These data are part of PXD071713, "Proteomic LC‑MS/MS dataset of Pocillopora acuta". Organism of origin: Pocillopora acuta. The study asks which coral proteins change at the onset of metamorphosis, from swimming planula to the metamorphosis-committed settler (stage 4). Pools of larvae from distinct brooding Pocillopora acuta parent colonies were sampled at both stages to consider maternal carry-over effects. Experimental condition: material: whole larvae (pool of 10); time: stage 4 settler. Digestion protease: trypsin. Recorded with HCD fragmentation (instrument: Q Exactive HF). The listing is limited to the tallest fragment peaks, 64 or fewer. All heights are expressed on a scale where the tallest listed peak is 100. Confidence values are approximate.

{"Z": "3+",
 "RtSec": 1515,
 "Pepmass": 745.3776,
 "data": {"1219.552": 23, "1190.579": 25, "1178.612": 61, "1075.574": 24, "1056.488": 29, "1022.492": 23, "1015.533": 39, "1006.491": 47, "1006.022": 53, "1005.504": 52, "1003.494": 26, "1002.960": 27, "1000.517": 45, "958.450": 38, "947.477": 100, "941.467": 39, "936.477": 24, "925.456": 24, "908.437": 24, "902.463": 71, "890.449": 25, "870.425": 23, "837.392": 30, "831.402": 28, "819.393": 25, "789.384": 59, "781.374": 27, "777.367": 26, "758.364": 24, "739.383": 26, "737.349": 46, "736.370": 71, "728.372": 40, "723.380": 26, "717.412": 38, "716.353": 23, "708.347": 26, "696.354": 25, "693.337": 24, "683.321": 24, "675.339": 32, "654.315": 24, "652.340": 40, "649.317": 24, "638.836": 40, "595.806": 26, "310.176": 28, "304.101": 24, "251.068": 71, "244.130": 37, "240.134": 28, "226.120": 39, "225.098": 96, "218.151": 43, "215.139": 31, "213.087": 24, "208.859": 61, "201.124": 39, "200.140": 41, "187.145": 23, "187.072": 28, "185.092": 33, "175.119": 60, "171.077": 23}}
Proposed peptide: SHKEFEAQVYILNKEEGGR
Confidence in the match: probable
Molecular formula: C98H152N28O32
Intensity explained: 23%
Bonds covered: 8 of 18
Observed mass: 2233.111 Da
Fragment ions:
225.098	b2
902.463	y8
1178.612	y10
175.119	y1
789.384	y7
1005.504	y17^2
941.467	y16^2
675.339	y6
723.380	b12^2
739.383	precursor-H2O^3
1219.552	b10